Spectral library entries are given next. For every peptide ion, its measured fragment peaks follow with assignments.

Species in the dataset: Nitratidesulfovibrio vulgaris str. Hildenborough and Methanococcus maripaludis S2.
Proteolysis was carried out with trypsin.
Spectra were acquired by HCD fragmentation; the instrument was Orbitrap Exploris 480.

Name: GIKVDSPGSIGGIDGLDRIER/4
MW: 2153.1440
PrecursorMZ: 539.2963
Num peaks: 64
102.0557 76 E immonium
104.0533 212
110.0716 254
120.0811 315
129.1027 371
136.0762 271
143.1188 75 a2
147.1137 94
173.1288 113
175.1199 175 y1
185.1653 122
199.1821 79
208.1089 174
213.1616 110
216.0998 76
217.0828 88
217.1373 152
251.1519 99
342.2151 199
342.7106 129
356.2123 82
398.7622 141
429.7469 257 y7 2+
430.2426 114
487.2576 78 y8 2+
511.2874 75
530.3413 79
530.8518 162
533.2892 124
551.3047 76
553.2790 99
572.3122 145 y10 2+
600.3464 98 b6
600.8232 999 y11 2+
639.3077 106
656.4241 87
657.3913 136
666.3630 80
677.3537 162 b15 2+
684.4101 195
685.8668 83
686.3689 131
687.2935 99
688.3633 74 y5
703.4409 135
711.4180 100
720.3962 161 y14-H2O 2+
729.3882 103 y14 2+
742.4102 92
742.9077 205
748.3911 110
752.3954 138
753.3944 201
754.4070 142 b8
791.4392 276
834.3817 81
841.4451 102 b9
861.4774 91
864.4850 141
865.4796 145
869.5680 128
870.5797 154
890.4374 83
904.5276 128
ID confidence: 0.99